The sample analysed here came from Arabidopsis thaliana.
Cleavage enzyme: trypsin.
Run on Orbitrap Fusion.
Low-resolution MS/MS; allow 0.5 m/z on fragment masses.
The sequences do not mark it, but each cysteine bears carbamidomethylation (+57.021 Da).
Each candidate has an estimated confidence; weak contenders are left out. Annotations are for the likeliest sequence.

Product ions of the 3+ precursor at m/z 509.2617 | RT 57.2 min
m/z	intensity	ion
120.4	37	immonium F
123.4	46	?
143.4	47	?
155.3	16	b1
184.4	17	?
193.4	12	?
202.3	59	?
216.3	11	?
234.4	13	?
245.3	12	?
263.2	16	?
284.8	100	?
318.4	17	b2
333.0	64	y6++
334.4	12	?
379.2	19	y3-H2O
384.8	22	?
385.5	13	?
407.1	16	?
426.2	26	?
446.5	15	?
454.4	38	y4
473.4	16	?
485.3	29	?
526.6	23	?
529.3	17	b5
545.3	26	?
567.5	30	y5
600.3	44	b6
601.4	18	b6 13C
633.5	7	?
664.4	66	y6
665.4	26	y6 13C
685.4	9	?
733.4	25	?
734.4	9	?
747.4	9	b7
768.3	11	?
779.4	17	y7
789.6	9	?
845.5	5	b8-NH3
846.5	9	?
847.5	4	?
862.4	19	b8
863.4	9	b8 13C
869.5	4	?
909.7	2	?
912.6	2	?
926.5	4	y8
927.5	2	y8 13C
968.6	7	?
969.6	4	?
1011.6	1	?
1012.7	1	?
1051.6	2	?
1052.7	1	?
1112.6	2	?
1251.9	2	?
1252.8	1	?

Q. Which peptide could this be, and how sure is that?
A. (+26.02)-KYPGGAFDPLGYSK
Est. probability: 0.90

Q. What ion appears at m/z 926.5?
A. mz=926.5; ion=y8; description=the last 8 residues (FDPLGYSK), charge 1+

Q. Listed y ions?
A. y4, y5, y6, y7 and y8.

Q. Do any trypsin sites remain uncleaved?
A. Cleavage was missed after K1, for a total of 1.